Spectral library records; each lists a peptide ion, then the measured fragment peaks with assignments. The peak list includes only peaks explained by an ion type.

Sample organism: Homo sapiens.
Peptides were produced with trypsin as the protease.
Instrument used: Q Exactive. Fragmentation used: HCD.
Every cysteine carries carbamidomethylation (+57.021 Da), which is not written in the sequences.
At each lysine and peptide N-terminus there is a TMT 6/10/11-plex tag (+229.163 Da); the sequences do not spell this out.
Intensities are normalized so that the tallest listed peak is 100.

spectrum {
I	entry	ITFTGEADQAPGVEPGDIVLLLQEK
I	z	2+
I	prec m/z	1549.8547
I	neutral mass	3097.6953
ProductMz Abundance label
155.0814  11        int. PG
230.1704  97        cleaved tag
270.1087  20        int. PGD
315.2597  34        a(1)
343.2547  58        b(1)
376.2758  48        y(1)
383.1929  39        int. PGVE
444.3027  49        b(2)
482.2626  22        int. PGDIV
505.3193  40        y(2)
563.3760  17        a(3)
591.3716  31        b(3)
595.3471  15        int. PGDIVL
616.3533  11        y(3)-17
633.3773  49        y(3)
692.4181  30        b(4)
746.4617  47        y(4)
749.4398  18        b(5)
850.4870  15        a(6)
859.5449  35        y(5)
878.4828  48        b(6)
949.5171  21        b(7)
972.6302  30        y(6)
1064.5481 100       b(8)
1071.7017 11        y(7)
1164.6106 13        a(9)
1184.7804 20        y(8)
1192.6055 65        b(9)
1235.6484 12        a(10)
1263.6449 68        b(10)
1453.8845 46        y(11)
1582.9319 11        y(12)
1645.8361 16        b(14)
1836.0792 34        y(15)
}
How sure: confident, 99%